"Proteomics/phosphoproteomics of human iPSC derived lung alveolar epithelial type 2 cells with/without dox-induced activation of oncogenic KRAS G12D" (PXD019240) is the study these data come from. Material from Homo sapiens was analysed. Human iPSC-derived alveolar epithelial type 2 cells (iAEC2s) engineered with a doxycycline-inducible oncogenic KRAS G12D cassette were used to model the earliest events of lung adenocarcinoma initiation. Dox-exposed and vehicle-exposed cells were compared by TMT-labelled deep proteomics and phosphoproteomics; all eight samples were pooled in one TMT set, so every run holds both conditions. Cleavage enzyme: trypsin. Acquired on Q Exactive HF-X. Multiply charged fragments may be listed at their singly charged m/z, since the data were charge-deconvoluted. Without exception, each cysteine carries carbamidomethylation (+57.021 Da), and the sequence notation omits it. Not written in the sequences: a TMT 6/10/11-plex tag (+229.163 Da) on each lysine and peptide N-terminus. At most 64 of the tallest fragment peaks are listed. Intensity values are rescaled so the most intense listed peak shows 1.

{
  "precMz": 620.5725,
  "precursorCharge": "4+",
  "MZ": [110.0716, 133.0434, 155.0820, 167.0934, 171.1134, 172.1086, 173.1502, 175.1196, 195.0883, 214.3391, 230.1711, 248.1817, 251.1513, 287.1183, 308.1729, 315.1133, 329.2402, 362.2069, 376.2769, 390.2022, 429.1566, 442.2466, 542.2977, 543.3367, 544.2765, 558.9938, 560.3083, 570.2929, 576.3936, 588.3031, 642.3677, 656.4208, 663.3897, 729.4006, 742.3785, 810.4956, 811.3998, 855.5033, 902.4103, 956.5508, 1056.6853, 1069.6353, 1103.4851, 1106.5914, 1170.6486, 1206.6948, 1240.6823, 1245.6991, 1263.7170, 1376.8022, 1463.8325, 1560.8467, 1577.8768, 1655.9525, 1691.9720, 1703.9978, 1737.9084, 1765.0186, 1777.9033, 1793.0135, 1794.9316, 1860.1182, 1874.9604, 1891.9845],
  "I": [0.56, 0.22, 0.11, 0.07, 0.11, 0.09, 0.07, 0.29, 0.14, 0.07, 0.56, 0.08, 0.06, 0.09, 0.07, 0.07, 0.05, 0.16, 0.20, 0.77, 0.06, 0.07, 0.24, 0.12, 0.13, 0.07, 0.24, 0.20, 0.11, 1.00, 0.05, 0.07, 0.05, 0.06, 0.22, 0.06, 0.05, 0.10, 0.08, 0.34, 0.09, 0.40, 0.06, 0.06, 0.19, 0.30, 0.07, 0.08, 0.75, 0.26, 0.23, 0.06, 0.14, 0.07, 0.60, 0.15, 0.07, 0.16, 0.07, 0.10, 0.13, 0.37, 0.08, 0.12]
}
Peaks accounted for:
175.1196	y1
855.5033	y5
956.5508	y6
1069.6353	y7
1206.6948	y8
1263.7170	y9
1376.8022	y10
1463.8325	y11
1577.8768	y12
1737.9084	y13
1794.9316	y14
1891.9845	y15
390.2022	b1
588.3031	b3
742.3785	b5
902.4103	b6
1103.4851	b8
1245.6991	y9-H2O
1560.8467	y12-NH3
1777.9033	y14-NH3
1874.9604	y15-NH3
570.2929	b3-H2O
362.2069	a1
560.3083	a3
155.0820	PG internal
167.0934	GH-CO internal
171.1134	LG internal
195.0883	GH internal
251.1513	HL internal
308.1729	LGH internal
315.1133	PGC internal
429.1566	PGCN internal
110.0716	immonium H
133.0434	immonium C(cam)
230.1711	intact tag
Peptide call: CPTPGCNSLGHLTGKHER (secure, 99%)
Elemental formula: C98[13C]8H173N31[15N]2O31S2 | Calculated monoisotopic mass: 2478.2626 Da | Mass error: -0.7 ppm | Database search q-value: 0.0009 | From protein: Histone acetyltransferase KAT7 (KAT7, O95251) | Residues: 185-202 | Protein's organism: Homo sapiens | Order not fixed by the main ion series: P2-T3, G14-E17